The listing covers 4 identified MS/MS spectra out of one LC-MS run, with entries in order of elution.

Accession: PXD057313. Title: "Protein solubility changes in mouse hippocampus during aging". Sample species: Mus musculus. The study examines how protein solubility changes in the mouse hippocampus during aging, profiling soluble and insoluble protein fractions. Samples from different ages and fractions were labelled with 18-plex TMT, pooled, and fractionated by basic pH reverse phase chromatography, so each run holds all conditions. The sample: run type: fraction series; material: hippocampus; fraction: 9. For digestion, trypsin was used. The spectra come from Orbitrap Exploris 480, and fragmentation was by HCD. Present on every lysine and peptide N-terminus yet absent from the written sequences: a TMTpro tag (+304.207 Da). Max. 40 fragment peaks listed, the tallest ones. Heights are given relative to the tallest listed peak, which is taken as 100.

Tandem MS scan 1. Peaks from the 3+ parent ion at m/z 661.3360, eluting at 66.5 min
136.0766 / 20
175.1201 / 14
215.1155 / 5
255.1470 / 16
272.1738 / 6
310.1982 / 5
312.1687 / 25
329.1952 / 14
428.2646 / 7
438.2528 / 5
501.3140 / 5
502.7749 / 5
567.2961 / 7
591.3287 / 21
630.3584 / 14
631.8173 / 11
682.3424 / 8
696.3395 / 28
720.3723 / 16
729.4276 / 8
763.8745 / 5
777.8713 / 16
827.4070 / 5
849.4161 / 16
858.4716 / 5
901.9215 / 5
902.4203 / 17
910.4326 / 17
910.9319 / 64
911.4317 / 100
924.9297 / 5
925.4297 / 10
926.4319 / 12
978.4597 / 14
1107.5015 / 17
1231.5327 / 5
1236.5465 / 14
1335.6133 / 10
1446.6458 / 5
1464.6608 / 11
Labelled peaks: y1 at 175.12, y2 at 272.17, y3 at 329.20, y4 at 428.26, y5 at 591.33, y6 at 720.37, y7 at 849.42, y8 at 978.46, y9 at 1107.50, y10 at 1236.55, y11 at 1335.61, y12 at 1464.66, b5(2+) at 438.25, b6(2+) at 502.77, b7(2+) at 567.30, b8(2+) at 631.82, b9(2+) at 696.34, b10(2+) at 777.87, b11(2+) at 827.41, y2-NH3 at 255.15, y3-NH3 at 312.17, y12-H2O at 1446.65, b2-NH3 at 501.31, b3-NH3 at 630.36, b4-NH3 at 729.43, b5-NH3 at 858.47, Imm-Y at 136.08
Possible sequences:
- GREVEEEEEYVGPR (prob. 0.99)
Modified residues: only the fixed ones
Residues the ladder does not order: G1-R2

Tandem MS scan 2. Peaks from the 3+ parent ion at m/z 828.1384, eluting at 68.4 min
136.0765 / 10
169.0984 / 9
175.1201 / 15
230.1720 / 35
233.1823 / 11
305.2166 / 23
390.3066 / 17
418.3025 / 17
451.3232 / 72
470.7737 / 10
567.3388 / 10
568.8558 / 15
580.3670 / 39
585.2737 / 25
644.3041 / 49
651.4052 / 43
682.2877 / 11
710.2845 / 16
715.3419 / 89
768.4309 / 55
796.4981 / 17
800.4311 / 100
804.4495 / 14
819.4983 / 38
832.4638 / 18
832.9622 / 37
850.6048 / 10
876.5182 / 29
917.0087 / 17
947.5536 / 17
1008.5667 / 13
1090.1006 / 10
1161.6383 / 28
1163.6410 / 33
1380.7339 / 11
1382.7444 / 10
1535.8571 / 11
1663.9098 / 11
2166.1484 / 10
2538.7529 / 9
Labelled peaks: y1 at 451.32, y2 at 580.37, y3 at 651.41, y5 at 819.50, y6 at 876.52, y7 at 947.55, b1 at 418.30, b2 at 850.60, b13 at 1535.86, b13(2+) at 768.43, b15 at 1663.91, b15(2+) at 832.46, a1 at 390.31, tag ion at 305.22
Possible sequences:
- LKGGGGGGGGGGDAGPAAEK (prob. 0.90)
Modified residues: only the fixed ones
Residues the ladder does not order: G3-D13, P16-A17

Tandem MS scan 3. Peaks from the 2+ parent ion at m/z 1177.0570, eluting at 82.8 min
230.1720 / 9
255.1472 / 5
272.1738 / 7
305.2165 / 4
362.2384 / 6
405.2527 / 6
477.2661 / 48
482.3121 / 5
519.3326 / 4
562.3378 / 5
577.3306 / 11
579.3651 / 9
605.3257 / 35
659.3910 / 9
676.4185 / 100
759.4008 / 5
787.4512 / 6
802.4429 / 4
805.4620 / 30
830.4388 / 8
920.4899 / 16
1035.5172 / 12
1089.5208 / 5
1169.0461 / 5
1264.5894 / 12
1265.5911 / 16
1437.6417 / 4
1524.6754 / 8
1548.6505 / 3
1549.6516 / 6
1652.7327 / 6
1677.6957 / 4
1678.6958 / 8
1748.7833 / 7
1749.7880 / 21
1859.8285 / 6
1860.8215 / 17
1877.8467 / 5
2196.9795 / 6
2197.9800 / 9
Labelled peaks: y2 at 272.17, y4 at 482.31, y5 at 579.37, y6 at 676.42, y7 at 805.46, y8 at 920.49, y9 at 1035.52, y11 at 1264.59, y17 at 1748.78, b1 at 362.24, b2 at 477.27, b3 at 605.33, b5 at 759.40, b6 at 830.44, b9 at 1089.52, b13 at 1548.65, b14 at 1677.70, y2-NH3 at 255.15, y5-NH3 at 562.34, y6-NH3 at 659.39, y7-H2O at 787.45, y18-NH3 at 1859.83, a3 at 577.33, a6 at 802.44, internal PPPL at 405.25, tag ion at 305.22, y11+i at 1265.59, b13+i at 1549.65
Possible sequences:
- GDQPGASGDNDDDEPPPLPR (prob. 0.99)
Modified residues: only the fixed ones
Residues the ladder does not order: P4-G5, S7-D9, N10-D11, P17-L18, P19-R20

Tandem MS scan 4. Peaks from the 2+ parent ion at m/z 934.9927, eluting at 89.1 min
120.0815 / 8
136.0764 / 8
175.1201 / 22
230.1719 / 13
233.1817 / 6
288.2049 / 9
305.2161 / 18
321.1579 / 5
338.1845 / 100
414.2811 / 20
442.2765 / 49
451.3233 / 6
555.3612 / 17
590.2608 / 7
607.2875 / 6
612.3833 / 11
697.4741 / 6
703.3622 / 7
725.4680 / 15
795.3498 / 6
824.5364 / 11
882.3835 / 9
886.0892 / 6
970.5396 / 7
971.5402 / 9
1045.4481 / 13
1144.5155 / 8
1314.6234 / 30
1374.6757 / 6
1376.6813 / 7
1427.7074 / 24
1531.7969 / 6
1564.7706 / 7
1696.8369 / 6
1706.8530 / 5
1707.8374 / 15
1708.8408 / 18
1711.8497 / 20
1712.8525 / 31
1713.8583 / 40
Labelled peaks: y1 at 175.12, y2 at 338.18, y5 at 607.29, y7 at 795.35, y8 at 882.38, y9 at 1045.45, y10 at 1144.52, y12 at 1314.62, y13 at 1427.71, b1 at 442.28, b2 at 555.36, b3 at 612.38, b4 at 725.47, b5 at 824.54, b12 at 1531.80, y2-NH3 at 321.16, y5-NH3 at 590.26, a1 at 414.28, a4 at 697.47, Imm-Y at 136.08, tag ion at 305.22
Possible sequences:
- HIGLVYSGMGPDYR (prob. 0.99)
Modified residues: only the fixed ones
Residues the ladder does not order: G8-M9, G10-D12